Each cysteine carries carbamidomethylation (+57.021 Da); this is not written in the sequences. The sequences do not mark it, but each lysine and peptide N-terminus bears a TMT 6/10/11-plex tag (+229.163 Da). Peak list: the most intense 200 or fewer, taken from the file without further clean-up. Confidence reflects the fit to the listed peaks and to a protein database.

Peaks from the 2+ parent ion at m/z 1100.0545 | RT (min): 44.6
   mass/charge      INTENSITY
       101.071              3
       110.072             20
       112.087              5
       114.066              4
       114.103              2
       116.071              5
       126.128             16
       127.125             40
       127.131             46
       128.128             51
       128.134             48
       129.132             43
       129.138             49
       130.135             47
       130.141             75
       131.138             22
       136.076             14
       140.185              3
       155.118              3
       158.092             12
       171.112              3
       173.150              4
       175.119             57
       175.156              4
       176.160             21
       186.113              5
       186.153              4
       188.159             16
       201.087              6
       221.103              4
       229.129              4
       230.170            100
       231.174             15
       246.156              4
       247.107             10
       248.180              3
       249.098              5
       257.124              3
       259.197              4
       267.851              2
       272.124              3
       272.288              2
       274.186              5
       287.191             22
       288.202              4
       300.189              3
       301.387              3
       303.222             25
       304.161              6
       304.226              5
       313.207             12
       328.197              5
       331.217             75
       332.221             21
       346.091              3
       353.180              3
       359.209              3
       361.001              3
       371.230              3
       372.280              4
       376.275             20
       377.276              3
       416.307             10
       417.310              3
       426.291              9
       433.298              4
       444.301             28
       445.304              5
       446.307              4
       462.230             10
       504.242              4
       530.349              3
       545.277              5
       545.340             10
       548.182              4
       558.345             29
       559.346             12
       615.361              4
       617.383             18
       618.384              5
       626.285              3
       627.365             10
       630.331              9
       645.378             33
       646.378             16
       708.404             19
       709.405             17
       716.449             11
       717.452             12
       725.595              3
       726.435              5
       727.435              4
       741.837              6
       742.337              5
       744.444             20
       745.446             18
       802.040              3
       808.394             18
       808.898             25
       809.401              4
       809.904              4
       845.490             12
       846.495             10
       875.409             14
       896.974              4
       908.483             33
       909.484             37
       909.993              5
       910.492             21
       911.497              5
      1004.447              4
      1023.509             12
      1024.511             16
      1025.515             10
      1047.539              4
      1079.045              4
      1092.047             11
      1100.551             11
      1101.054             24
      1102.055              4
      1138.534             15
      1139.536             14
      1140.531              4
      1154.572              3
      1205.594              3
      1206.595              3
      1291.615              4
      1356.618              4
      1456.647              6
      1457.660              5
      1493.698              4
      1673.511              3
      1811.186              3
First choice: TINSVTTDDDAEYTVVAR
Confidence in the match: 99%
Calculated monoisotopic mass: 2198.0906 Da
Mass error: +1.8 ppm
Intensity explained: 72%
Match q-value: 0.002
From protein: Titin (Ttn, A2ASS6)
Location: 33539-33556
Organism: Mus musculus
Stretches of unproven order: T7-D8, A11-E12, T14-V16
Peak identities:
* 230.170 = whole tag
* 130.141 = reporter ion
* 331.217 = b1
* 175.119 = y1
* 128.128 = reporter ion
* 129.138 = reporter ion
* 128.134 = reporter ion
* 130.135 = reporter ion
* 127.131 = reporter ion
* 129.132 = reporter ion
* 127.125 = reporter ion
* 909.484 = y8 13C
* 908.483 = y8
* 645.378 = b4
* 558.345 = b3
* 444.301 = b2
* 303.222 = a1
* 131.138 = reporter ion
* 332.221 = b1 13C
* 910.492 = y8 13C2
* 744.444 = b5
* 708.404 = y6
* 617.383 = a4
* 745.446 = b5 13C
* 709.405 = y6 13C
* 126.128 = reporter ion
* 646.378 = b4 13C
* 1138.534 = y10
* 231.174 = whole tag 13C
* 136.076 = Imm-Y
* 1139.536 = y10 13C
* 1023.509 = y9
* 559.346 = b3 13C
* 158.092 = y1-NH3
* 845.490 = b6
* 716.449 = a5
* 545.340 = y5
* 846.495 = b6 13C
* 416.307 = a2
* 627.365 = b4-H2O
* 426.291 = b2-H2O
* 201.087 = internal AE
* 112.087 = Imm-R-NH3
* 911.497 = y8 13C3
* 445.304 = b2 13C
* 726.435 = b5-H2O
* 304.226 = a1 13C
* 328.197 = y3-NH3
* 618.384 = a4 13C
* 727.435 = b5-H2O 13C
* 246.156 = y2
* 229.129 = y2-NH3
* 1140.531 = y10 13C2
* 1291.615 = b10
* 530.349 = a3
* 171.112 = internal VA
* 417.310 = a2 13C
* 371.230 = internal TVVA
* 300.189 = internal TVV

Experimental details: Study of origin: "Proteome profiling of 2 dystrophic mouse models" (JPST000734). The analysed material came from Mus musculus. Recorded for this sample: strain: C57BL/6 background; material: tibialis anterior muscle; health: mixed: healthy and Duchenne muscular dystrophy models; time: 16 weeks of age; multiplexed genotypes: wild type, mdx, mdx52 (3 mice each); fraction: IEF fraction 07. Protease for the digest: trypsin. The instrument in this experiment was Q Exactive; ions were fragmented by HCD.